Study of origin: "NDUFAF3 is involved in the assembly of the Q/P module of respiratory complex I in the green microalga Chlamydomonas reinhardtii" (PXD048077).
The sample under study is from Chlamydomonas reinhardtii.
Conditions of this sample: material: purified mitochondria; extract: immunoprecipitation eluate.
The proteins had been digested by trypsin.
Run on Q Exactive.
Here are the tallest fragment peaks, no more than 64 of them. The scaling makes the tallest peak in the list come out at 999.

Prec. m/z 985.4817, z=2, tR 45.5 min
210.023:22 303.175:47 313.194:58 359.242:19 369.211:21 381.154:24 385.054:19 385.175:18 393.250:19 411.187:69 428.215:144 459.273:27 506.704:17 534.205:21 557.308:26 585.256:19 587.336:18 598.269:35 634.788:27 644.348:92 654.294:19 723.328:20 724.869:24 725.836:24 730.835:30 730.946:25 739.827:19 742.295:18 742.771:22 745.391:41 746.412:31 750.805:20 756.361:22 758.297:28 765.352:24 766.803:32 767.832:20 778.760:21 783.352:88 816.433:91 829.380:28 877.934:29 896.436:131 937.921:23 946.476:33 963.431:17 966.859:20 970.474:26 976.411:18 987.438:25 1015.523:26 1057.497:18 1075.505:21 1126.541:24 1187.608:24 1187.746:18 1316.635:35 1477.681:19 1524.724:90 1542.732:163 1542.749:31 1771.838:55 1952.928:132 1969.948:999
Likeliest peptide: AQLDPEELEEATGQGVGAR
P(correct): 0.99
Modified residues: none; Formula: C81H132N24O33; Matched intensity: 64%; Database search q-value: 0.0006; From protein: WW domain-containing protein (CHLRE_09g408700v5, A0A2K3DFH5); Protein positions: 147-165; Precursor neutral mass: 1968.949 Da
Assignments:
m/z 303.175: y3
m/z 459.273: y5
m/z 587.336: y6
m/z 644.348: y7
m/z 745.391: y8
m/z 816.433: y9
m/z 1187.608: y12
m/z 1316.635: y13
m/z 1542.732: y15
m/z 829.380: y16 2+
m/z 428.215: b4
m/z 783.352: b7
m/z 896.436: b8
m/z 1057.497: y11-NH3
m/z 1524.724: y15-H2O
m/z 411.187: b4-NH3
m/z 765.352: b7-H2O
m/z 1969.948: parent
m/z 598.269: internal-PEELE